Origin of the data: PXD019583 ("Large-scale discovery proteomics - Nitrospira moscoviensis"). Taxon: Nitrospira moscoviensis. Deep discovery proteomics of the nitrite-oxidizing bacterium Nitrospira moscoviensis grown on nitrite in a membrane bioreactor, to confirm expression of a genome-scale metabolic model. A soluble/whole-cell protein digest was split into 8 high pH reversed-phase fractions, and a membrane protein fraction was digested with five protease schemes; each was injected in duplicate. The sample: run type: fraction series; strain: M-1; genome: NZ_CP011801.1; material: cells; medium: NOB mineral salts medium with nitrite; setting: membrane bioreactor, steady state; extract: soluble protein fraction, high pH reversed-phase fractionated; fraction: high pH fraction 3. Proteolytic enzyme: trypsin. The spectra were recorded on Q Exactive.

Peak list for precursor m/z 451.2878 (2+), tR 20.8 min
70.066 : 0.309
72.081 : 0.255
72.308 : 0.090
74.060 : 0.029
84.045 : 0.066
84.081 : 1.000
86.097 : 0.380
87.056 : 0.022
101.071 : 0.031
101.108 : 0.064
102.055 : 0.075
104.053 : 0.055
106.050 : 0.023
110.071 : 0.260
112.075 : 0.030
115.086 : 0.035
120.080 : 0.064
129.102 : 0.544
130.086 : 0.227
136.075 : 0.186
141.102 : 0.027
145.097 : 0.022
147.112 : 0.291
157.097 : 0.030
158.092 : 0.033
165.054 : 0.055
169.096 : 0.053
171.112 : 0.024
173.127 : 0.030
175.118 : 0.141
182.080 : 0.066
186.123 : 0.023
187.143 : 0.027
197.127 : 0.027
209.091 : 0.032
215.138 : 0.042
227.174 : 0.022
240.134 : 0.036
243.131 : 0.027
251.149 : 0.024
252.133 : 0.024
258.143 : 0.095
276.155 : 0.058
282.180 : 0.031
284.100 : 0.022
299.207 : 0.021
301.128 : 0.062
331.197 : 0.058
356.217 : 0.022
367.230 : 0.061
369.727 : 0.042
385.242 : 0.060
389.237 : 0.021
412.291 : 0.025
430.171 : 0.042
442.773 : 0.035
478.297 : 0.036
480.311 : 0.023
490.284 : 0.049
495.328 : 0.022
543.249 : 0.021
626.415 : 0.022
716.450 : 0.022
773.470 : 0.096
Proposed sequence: KGLITIEK
Probability: 99%
Chemical formula: C41H76N10O12
Calculated monoisotopic mass: 900.5644 Da
Precursor error: -3.7 ppm
Explained intensity: 58%
Bond coverage: 7 of 7
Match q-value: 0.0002
From protein: Probable transcriptional regulatory protein NITMOv2_0348 (NITMOv2_0348, A0A0K2G732)
Position in protein: 136-143
Protein's organism: Nitrospira moscoviensis
Residues the ladder does not order: none
Ion assignments:
  147.112 y(1)
  276.155 y(2)
  389.237 y(3)
  490.284 y(4)
  716.450 y(6)
  773.470 y(7)
  186.123 b(2)
  299.207 b(3)
  412.291 b(4)
  626.415 b(6)
  129.102 y(1)-18
  130.086 y(1)-17
  258.143 y(2)-18
  169.096 b(2)-17
  282.180 b(3)-17
  495.328 b(5)-18
  369.727 b(7)-17^2
  101.108 a(1)
  442.773 prec-17^2
  385.242 internal GLIT
  74.060 Imm-T
  84.045 Imm-E-18
  84.081 Imm-K-17
  86.097 Imm-L/I
  102.055 Imm-E